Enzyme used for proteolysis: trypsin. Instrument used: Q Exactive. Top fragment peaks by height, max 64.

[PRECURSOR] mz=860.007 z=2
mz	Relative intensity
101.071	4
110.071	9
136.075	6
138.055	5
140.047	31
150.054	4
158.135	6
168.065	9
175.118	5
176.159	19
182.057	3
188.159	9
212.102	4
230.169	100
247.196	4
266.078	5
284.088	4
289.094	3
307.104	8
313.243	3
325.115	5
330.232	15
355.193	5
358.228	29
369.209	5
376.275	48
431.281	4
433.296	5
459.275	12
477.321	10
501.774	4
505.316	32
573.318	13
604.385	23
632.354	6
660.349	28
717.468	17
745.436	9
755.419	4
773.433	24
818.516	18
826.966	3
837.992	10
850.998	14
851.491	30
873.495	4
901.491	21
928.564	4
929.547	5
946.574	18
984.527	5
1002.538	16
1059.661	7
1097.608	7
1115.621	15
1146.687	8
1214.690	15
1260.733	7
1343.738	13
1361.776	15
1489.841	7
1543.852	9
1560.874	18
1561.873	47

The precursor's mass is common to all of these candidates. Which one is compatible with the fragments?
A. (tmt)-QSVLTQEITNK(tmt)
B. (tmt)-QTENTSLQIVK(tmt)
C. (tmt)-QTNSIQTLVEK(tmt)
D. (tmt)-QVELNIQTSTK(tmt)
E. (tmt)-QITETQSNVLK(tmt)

Answer: C ((tmt)-QTNSIQTLVEK(tmt)). How many b and y ions match? 4 for A, 6 for B, 20 for C, 5 for D and 4 for E.

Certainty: secure
Identified fragments:
mz,ion
101.071,immonium Q
230.169,tag ion
330.232,a1
358.228,b1
376.275,y1
431.281,a2
459.275,b2
505.316,y2
573.318,b3
604.385,y3
632.354,a4
660.349,b4
717.468,y4
745.436,a5
755.419,b5-H2O
773.433,b5
818.516,y5
850.998,prec-H2O++
851.491,prec-NH3++
873.495,a6
901.491,b6
928.564,y6-H2O
929.547,y6-NH3
946.574,y6
984.527,b7-H2O
1002.538,b7
1059.661,y7
1097.608,b8-H2O
1115.621,b8
1146.687,y8
1214.690,b9
1260.733,y9
1343.738,b10
1361.776,y10